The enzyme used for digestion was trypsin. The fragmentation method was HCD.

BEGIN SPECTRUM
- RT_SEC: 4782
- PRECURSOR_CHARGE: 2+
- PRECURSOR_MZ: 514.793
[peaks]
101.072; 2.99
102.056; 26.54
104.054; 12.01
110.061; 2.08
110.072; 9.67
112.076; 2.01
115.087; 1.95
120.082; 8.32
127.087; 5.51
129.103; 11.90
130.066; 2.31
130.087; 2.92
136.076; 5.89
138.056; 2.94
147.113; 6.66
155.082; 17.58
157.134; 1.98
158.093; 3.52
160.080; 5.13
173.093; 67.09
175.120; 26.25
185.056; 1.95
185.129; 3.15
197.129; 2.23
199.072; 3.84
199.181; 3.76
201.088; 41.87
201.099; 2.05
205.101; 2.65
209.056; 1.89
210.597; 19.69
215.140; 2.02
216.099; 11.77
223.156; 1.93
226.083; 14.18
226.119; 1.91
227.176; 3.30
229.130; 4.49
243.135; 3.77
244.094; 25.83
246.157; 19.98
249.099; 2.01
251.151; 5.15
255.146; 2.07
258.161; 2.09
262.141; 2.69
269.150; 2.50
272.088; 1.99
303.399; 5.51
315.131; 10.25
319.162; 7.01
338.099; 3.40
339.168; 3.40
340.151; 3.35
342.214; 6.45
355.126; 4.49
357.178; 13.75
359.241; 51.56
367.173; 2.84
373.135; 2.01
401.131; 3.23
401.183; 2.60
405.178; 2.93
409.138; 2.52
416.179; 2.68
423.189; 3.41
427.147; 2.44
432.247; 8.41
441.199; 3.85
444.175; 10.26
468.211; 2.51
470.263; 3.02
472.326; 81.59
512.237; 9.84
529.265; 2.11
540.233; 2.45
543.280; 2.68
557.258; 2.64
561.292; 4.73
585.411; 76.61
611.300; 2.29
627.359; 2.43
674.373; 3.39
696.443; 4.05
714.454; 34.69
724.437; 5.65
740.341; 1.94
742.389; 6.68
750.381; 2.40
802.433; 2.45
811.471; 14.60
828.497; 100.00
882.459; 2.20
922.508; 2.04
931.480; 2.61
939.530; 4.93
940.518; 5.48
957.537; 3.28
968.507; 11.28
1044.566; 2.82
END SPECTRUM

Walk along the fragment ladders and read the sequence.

In neutral form, the 2+ precursor at m/z 514.793 has a mass of 1027.571 Da.

y ladder from the C-terminus, baseline water + proton = 19.018:
y1 175.120: +156.102 = R
y2 246.157: +71.037 = A
y3 359.241: +113.084 = L/I
y4 472.326: +113.085 = L/I
y5 585.411: +113.085 = L/I
y6 714.454: +129.043 = E
y7 828.497: +114.043 = N
y8 957.537: +129.040 = E
Interval from the last y ion to the full peptide (MH+): 71.04 = A

b ladder, starting at 1.007 for a proton, read from the N-terminus:
b2 201.088: +200.081 = a gap that may be A + E (this step gives no order)
b3 315.131: +114.043 = N
b4 444.175: +129.044 = E
b5 557.258: +113.083 = L/I

AENELILAR is the matched peptide, and its calculated mass is 1027.566 Da. Caveat: nothing in these steps tells L from I.

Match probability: 99%
Peak identities: {"y1": 175.120, "y2": 246.157, "y3": 359.241, "y4": 472.326, "y5": 585.411, "y6": 714.454, "y7": 828.497, "y8": 957.537, "b2": 201.088, "b3": 315.131, "b4": 444.175, "b5": 557.258, "y1-17": 158.093, "y2-17": 229.130, "y3-17": 342.214, "y6-18": 696.443, "y7-17": 811.471, "y8-18": 939.530, "y8-17": 940.518, "b4-17": 427.147, "b5-17": 540.233, "a2": 173.093, "a4": 416.179, "a5": 529.265, "int LA-28": 157.134, "int LA": 185.129, "int LI-28": 199.181, "int EL-28": 215.140, "int EN-28": 216.099, "int EN-18": 226.083, "int LI": 227.176, "int EL": 243.135, "int EN": 244.094, "int NEL-18": 339.168, "int ENE-18": 355.126, "int NEL": 357.178, "int ENE": 373.135, "int NELI": 470.263, "Imm-E": 102.056}